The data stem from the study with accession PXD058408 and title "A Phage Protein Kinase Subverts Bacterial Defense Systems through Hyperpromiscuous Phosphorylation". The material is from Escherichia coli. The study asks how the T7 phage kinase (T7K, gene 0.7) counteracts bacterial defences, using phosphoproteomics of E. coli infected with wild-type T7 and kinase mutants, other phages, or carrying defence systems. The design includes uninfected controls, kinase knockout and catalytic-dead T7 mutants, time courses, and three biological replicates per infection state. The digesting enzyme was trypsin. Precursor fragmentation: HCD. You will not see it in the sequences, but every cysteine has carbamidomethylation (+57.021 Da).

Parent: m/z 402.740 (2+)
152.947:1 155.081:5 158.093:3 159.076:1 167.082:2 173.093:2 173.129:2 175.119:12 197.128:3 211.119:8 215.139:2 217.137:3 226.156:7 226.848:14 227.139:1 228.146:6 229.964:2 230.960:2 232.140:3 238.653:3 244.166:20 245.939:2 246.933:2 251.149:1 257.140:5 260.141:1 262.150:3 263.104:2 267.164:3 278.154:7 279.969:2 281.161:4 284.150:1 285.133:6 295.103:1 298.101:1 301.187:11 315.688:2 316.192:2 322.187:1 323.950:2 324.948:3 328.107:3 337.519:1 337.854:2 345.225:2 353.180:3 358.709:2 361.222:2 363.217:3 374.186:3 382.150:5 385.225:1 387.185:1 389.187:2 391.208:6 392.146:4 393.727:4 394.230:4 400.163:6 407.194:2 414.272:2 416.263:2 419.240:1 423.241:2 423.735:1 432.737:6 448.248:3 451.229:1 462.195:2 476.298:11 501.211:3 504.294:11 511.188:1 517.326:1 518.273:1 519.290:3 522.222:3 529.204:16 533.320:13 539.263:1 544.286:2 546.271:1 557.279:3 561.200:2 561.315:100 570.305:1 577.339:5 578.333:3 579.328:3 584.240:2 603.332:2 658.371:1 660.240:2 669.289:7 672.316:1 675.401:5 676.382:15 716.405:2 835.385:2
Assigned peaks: 244.17 -> y2; 301.19 -> y3; 414.27 -> y4; 577.34 -> y5; 228.15 -> b2; 391.21 -> b3; 504.29 -> b4; 561.32 -> b5; 281.16 -> b5^2; 658.37 -> b6; 226.16 -> y2-H2O; 227.14 -> y2-NH3; 716.41 -> y6-NH3; 358.71 -> y6-NH3^2; 211.12 -> b2-NH3; 374.19 -> b3-NH3; 544.29 -> b5-NH3; 363.22 -> a3; 476.30 -> a4; 533.32 -> a5; 394.23 -> precursor-NH3^2; 155.08 -> int. GP
Matches: {"ARYLGPK": 0.99}
Cleavages seen: 5 of 6 | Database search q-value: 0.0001 | From protein: Small ribosomal subunit protein uS4 (rpsD, P0A7W0) | Protein's organism: Escherichia coli | Measured neutral mass: 803.465 Da | Order not shown by the fragments: A1-R2